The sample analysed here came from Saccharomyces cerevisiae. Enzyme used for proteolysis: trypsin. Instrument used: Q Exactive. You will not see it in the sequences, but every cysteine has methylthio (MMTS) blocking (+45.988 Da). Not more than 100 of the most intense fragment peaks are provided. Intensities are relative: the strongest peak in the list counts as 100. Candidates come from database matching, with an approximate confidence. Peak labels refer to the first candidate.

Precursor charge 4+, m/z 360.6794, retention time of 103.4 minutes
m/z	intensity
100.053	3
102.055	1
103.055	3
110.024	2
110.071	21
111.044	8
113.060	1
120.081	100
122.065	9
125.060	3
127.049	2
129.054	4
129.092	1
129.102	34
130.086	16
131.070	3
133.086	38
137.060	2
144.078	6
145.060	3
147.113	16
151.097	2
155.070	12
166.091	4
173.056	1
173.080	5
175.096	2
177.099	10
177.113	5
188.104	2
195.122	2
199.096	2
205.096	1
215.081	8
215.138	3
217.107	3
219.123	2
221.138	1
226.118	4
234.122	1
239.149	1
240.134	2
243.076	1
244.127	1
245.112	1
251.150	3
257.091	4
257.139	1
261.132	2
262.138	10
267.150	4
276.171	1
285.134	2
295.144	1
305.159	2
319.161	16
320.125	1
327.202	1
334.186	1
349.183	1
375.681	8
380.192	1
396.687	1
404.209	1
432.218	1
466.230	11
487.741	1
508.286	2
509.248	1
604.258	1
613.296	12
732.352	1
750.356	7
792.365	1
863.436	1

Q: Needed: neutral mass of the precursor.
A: 1438.688 Da, i.e. (m/z − 1.00728) × 4.

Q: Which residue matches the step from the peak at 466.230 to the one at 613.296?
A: The gap equals 147.066 and corresponds to phenylalanine (F), which has a residue mass of 147.068.

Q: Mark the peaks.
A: 147.113: y1 +K, 262.138: y2 +D, 319.161: y3 +G, 466.230: y4 +F, 613.296: y5 +F, 750.356: y6 +H, 375.681: y6++, 863.436: y7 +I, 432.218: y7++, 173.056: b2 +DG, 320.125: b3 +F, 487.741: b8++, 129.102: y1-H2O, 130.086: y1-NH3, 244.127: y2-H2O, 245.112: y2-NH3, 732.352: y6-H2O, 145.060: a2, 205.096: internal-GF, 251.150: internal-IH, 257.139: internal-HF-CO, 267.150: internal-FF-CO, 276.171: internal-FK, 285.134: internal-HF, 295.144: internal-FF, 380.192: internal-EIH, 508.286: internal-KEIH, 102.055: immonium E, 110.071: immonium H, 120.081: immonium F

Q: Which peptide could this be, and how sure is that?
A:
1. DGFKEIHFFGDK	near certain

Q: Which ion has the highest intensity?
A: At m/z 120.081 the ion is immonium F, which denotes the immonium ion of phenylalanine.

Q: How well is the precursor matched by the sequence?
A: The calculated m/z comes out at 360.6793, for an error of +0.3 ppm.

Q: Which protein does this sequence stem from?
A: Phosphomannomutase (SEC53, P07283), residues 206 to 217.